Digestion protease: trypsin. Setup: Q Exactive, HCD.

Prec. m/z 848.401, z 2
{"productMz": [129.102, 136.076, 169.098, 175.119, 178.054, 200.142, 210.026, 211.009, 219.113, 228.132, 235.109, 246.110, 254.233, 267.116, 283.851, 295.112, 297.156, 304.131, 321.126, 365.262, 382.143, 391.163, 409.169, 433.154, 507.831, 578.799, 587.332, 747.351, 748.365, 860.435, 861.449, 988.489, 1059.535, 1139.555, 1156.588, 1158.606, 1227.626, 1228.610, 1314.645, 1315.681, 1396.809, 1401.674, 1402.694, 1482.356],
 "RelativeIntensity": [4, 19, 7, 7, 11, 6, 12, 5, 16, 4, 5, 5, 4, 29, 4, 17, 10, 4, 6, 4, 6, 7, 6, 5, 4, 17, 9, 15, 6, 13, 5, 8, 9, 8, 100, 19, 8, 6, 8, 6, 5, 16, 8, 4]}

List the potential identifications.
YMSSAPAQLC[Carbamidomethyl]GLQNR [near certain]

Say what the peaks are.
136.076 Y immonium
169.098 int AP
175.119 y1
246.110 int SSA
267.116 a2
295.112 b2
297.156 int PAQ
382.143 b3
578.799 y10++
587.332 y5
747.351 y6
860.435 y7
988.489 y8
1059.535 y9
1139.555 y10-NH3
1156.588 y10
1227.626 y11
1314.645 y12
1401.674 y13

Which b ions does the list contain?
b2 and b3.